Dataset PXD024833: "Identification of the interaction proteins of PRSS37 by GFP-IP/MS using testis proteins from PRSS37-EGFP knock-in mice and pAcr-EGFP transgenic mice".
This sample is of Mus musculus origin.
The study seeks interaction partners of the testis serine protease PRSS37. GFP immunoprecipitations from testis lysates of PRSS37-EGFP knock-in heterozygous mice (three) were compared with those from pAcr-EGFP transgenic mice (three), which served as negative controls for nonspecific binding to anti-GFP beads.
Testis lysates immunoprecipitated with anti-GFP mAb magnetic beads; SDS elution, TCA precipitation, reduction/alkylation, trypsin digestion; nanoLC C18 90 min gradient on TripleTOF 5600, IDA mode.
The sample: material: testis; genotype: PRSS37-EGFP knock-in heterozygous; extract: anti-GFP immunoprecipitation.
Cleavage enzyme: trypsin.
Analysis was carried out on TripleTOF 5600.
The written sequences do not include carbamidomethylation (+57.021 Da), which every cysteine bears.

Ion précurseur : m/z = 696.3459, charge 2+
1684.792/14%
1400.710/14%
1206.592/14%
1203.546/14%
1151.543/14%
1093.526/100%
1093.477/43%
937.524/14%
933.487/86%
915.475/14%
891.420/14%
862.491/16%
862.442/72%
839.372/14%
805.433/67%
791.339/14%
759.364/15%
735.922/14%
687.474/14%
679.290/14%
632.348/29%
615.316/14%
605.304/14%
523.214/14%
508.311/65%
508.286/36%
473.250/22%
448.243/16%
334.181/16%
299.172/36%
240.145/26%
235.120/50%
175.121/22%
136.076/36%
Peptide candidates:
  NAICAGPAEPHVR: high, 99%
Mods: only the fixed ones
Calculated mass: 1390.6776 Da
Precursor mass error: -0.2 ppm
Matched intensity: 47%
Backbone bonds with an ion: 6 of 12
From protein: Microtubule cross-linking factor 1 (Mtcl1, Q3UHU5)
Species: Mus musculus
Fragment assignments:
- 175.121: y1
- 235.120: internal PH
- 299.172: b3
- 805.433: y7
- 862.442: y8
- 915.475: y9-H2O
- 933.487: y9
- 1093.526: y10
- 1206.592: y11